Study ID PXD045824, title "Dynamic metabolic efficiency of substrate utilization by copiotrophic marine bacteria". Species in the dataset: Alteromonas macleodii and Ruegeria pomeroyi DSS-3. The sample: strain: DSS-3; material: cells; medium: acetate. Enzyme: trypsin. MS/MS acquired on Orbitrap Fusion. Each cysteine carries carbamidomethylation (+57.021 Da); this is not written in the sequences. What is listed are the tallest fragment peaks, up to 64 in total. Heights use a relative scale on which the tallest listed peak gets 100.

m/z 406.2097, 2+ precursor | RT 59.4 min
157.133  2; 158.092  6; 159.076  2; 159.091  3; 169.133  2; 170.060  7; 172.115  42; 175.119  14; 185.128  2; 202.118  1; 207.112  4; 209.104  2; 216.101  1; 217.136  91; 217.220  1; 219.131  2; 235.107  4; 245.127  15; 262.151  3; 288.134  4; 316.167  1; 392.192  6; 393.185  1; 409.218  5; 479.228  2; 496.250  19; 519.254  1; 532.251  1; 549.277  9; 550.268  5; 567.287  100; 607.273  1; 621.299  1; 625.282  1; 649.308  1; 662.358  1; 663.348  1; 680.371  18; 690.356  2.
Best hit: MIASFSR [99%]
Molecular formula: C35H58N10O10S
Explained intensity: 77%
Bond coverage: 6 of 6
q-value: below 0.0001
Measured neutral mass: 810.405 Da
Residues whose order the peaks leave open: none
Annotation:
mz,ion
157.13,internal IA-28
158.09,y(1)-17
159.08,internal AS
175.12,y(1)
185.13,internal IA
207.11,internal SF-28
217.14,a(2)
235.11,internal SF
262.15,y(2)
316.17,b(3)
392.19,y(3)-17
409.22,y(3)
479.23,y(4)-17
496.25,y(4)
549.28,y(5)-18
550.27,b(5)
567.29,y(5)
662.36,y(6)-18
663.35,y(6)-17
680.37,y(6)